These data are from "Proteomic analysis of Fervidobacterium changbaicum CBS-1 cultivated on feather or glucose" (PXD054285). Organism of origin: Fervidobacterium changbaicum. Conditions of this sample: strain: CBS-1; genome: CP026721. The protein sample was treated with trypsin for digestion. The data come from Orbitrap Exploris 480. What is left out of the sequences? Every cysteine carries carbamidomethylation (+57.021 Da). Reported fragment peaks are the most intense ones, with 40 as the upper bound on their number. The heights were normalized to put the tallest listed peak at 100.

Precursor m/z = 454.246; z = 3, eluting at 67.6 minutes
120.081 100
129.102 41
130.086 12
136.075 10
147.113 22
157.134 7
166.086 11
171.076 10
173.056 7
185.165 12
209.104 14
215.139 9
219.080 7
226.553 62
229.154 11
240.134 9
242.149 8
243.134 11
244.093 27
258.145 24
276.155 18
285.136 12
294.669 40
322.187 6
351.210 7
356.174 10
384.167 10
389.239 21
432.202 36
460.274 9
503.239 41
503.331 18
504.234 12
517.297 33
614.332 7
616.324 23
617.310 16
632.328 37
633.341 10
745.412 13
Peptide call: FFHAILDGALEK
Confidence: secure
Modifications: none
Elemental formula: C65H97N15O17
Calculated mass: 1359.7187 Da
Intensity explained: 67%
Backbone bonds with an ion: 9 of 11
Protein: Fructose-1,6-bisphosphate aldolase, class II (fba, A0ABX5QPG2)
Protein positions: 29-40
Protein's organism: Fervidobacterium changbaicum
Precursor neutral mass: 1359.716 Da
What each peak is: 120.081 Imm-F, 129.102 y1-H2O, 130.086 y1-NH3, 147.113 y1, 173.056 internal DG, 209.104 internal HA, 215.139 internal LE-CO, 242.149 internal GAL, 243.134 internal LE, 244.093 internal DGA, 258.145 y2-H2O, 276.155 y2, 285.136 internal FH, 322.187 internal HAI, 356.174 internal FHA, 389.239 y3, 432.202 b3, 460.274 y4, 503.239 b4, 517.297 y5, 616.324 b5, 632.328 y6, 745.412 y7